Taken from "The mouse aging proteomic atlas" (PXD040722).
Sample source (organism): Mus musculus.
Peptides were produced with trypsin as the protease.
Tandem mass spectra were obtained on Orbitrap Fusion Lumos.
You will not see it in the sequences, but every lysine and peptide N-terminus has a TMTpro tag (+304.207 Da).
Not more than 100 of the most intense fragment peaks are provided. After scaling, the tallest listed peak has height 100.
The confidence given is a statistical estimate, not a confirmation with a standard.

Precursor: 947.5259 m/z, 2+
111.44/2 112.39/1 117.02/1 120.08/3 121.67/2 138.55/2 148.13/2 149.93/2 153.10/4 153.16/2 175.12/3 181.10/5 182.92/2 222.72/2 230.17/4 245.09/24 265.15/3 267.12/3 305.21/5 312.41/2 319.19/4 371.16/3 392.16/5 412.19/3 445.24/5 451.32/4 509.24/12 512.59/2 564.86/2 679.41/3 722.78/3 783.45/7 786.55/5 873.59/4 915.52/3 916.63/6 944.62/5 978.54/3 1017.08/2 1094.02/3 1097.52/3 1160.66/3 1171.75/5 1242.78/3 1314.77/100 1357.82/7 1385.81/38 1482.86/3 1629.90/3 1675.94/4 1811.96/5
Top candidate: RVIISAPSADAPM[Oxidation]FV - 0.99
Modifications: oxidation on M13
Calculated mass: 1893.0355 Da
Error: +0.9 ppm
Backbone bonds with an ion: 8 of 14
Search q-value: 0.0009
Termini: one end was not made by the enzyme
Identified fragments:
120.08 Imm-F
245.09 internal PM[Oxidation]
265.15 y2
305.21 whole tag
371.16 internal PSAD
392.16 internal PM[Oxidation]F
412.19 y3
445.24 y4-CH4SO
509.24 y4
564.86 b8²⁺
786.55 b4
873.59 b5
916.63 a6
944.62 b6
1314.77 b10
1385.81 b11
1482.86 b12
1629.90 b13